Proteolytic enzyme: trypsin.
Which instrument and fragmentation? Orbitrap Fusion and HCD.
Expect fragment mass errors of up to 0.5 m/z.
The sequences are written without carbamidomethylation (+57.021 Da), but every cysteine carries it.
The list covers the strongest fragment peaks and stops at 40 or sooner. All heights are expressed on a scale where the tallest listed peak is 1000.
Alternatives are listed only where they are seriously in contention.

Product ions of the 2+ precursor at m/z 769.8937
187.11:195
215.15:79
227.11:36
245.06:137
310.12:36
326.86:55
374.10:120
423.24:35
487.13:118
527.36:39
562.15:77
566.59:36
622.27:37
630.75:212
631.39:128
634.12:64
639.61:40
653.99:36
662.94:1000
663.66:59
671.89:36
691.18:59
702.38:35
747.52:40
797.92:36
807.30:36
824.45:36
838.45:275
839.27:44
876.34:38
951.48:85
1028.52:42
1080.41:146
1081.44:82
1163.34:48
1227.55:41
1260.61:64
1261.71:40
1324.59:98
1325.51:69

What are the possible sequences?
TIPM[Oxidation]EIFEISGGTK 99%

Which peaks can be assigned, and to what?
{"y6": 562.15, "y7": 691.18, "y8": 838.45, "y9": 951.48, "y10": 1080.41, "y11": 1227.55, "y12": 1324.59, "y12 2+": 662.94, "b2": 215.15, "a2": 187.11, "y8 isotope": 839.27, "y10 isotope": 1081.44, "y12 isotope": 1325.51}

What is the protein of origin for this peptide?
Cytosol non-specific dipeptidase (pepD, D6GRC1), residues 240 to 253.

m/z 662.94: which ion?
The signal at m/z 662.94 corresponds to y12 2+, namely the last 12 residues (PMEIFEISGGTK), charge 2+.

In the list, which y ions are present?
y6, y7, y8, y9, y10, y11 and y12.

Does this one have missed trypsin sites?
No, none.